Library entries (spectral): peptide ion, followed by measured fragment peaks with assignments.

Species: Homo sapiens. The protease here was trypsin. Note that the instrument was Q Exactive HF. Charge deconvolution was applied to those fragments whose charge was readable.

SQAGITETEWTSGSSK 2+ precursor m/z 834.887
155.094  13
158.093  14
159.077  17
159.092  10 (W immonium)
173.129  9
175.119  48
181.062  9
185.093  13
186.086  9
187.087  13
199.071  12 (b2-NH3)
201.123  18
203.103  10
216.098  45 (b2)
217.205  47
217.231  19
231.097  9
237.135  16
242.151  9
246.156  36
252.147  32
287.136  20 (b3)
295.150  45
311.138  14
323.141  8
325.152  15
327.130  14 (b4-NH3)
343.160  37
351.215  15
394.222  23
396.224  12
406.211  20
424.222  33
442.233  10
465.234  15 (y5)
503.258  12
523.292  17
560.278  60
566.284  24 (y6)
659.343  50
678.367  27
752.359  17 (y7)
765.432  8
770.411  15
792.442  33
816.455  9
817.432  30
818.420  14
822.408  63
881.411  8 (y8)
950.483  11
962.481  17
982.451  14 (y9)
998.474  26
999.447  10
1007.489  59
1094.526  100
1212.530  38 (y11)
1308.606  23 (y12-NH3)
1314.760  8
1382.658  18 (y13)
1418.687  9
1435.254  9
1453.685  9 (y14)
Estimated probability: 99%

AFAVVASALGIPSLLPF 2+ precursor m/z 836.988
160.399  2
167.081  2 (int(PS-H2O))
185.092  4 (int(PS))
197.129  2
211.144  3 (int(IP))
219.113  6 (b2)
263.139  100 (y2)
270.181  4 (int(AVV))
280.165  10 (int(IPS-H2O))
290.149  13 (b3)
298.176  16 (int(IPS))
318.181  4 (int(FAV))
361.225  4 (a4)
376.225  3 (y3)
383.263  7
389.218  13 (b4)
411.260  7 (int(IPSL))
424.256  3
442.263  4
488.289  5 (b5)
529.277  7
543.640  3
559.325  5 (b6)
579.994  3
628.345  7 (b7-H2O)
642.367  3
699.381  4 (b8-H2O)
717.385  3 (b8)
720.688  3
887.495  5 (b10)
Estimated probability: 99%

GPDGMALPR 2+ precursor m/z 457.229
147.113  22
155.081  25 (b2)
157.133  7
158.092  6 (y1-NH3)
166.086  5
169.133  9
175.119  31 (y1)
183.112  5
185.092  5 (int(PD-CO))
187.144  7
193.097  9
197.128  10
199.180  5
200.139  7
201.123  8
213.086  19 (int(PD))
215.139  5
217.133  9
217.223  17
217.249  8
221.093  8
225.123  5
231.113  5
237.124  5
242.149  11
244.166  5
252.098  8 (b3-H2O)
255.144  20 (y2-NH3)
270.108  29 (b3)
272.171  23 (y2)
283.143  7
307.140  6
322.187  28
327.128  6 (b4)
364.161  5
382.169  18
385.255  15 (y3)
388.254  5
391.209  8
391.706  11
400.222  5
401.221  8
437.216  5
443.241  5
445.252  5
448.223  6 (p-H2O++)
461.254  5
552.241  9
566.294  5
587.331  31 (y5)
604.328  5
608.305  5
644.355  89 (y6)
665.323  10
669.366  5
670.375  27
685.365  6
741.363  6 (y7-H2O)
759.380  100 (y7)
776.358  5
782.412  7
801.435  8
856.432  12 (y8)
883.378  13
Estimated probability: 90%